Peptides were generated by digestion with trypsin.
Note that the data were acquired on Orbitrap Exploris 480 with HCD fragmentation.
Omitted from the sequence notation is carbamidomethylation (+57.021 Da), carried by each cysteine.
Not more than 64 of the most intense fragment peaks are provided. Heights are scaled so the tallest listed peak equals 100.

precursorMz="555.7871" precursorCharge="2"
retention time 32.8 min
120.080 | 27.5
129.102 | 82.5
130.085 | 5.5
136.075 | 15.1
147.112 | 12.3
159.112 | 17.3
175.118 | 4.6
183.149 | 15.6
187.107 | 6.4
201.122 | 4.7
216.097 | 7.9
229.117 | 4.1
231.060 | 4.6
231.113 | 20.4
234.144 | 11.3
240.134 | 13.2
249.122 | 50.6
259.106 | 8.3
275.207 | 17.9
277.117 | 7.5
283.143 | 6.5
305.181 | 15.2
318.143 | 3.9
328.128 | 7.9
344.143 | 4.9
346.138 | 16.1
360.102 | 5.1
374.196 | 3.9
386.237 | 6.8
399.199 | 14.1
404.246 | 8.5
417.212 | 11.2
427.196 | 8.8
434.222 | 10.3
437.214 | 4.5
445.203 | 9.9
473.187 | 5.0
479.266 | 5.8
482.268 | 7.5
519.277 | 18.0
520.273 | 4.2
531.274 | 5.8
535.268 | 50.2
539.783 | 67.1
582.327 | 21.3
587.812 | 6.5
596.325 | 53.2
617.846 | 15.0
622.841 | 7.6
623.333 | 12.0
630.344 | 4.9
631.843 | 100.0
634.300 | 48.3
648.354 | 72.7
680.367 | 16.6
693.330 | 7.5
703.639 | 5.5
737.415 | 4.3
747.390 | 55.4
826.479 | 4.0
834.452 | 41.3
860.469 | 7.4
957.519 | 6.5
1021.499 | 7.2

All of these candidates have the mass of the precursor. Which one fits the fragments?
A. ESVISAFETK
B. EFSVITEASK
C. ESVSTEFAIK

Answer B: EFSVITEASK. How many b and y ions does each candidate match? 1 for A, 8 for B and 1 for C.

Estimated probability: 99%
Assigned peaks:
147.11 y1
234.14 y2
305.18 y3
434.22 y4
535.27 y5
648.35 y6
834.45 y8
277.12 b2
129.10 y1-H2O
130.09 y1-NH3
630.34 y6-H2O
259.11 b2-H2O
346.14 b3-H2O
445.20 b4-H2O
249.12 a2
120.08 immonium F